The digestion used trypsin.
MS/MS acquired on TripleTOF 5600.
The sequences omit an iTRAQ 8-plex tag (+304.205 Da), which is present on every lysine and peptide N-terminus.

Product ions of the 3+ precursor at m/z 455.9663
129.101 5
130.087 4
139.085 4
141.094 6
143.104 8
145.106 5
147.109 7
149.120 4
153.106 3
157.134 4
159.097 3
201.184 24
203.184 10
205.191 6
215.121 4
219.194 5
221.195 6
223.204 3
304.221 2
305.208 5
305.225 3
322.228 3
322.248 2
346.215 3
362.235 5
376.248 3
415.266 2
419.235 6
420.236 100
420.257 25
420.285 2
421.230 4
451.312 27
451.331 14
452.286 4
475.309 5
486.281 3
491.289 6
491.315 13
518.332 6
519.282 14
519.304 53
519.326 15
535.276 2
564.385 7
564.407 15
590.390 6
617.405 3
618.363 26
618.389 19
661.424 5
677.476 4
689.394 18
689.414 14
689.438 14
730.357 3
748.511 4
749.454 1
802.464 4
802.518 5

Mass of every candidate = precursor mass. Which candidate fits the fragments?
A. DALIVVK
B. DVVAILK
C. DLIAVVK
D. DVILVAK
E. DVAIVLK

Best fit: B
Matched b and y ions stand at 3 for A, 9 for B, 2 for C, 3 for D and 5 for E.

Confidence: very high
Peak assignments:
451.31 → y(1)
564.41 → y(2)
677.48 → y(3)
748.51 → y(4)
420.24 → b(1)
519.30 → b(2)
618.39 → b(3)
689.41 → b(4)
802.52 → b(5)
491.32 → a(2)
590.39 → a(3)
305.21 → tag ion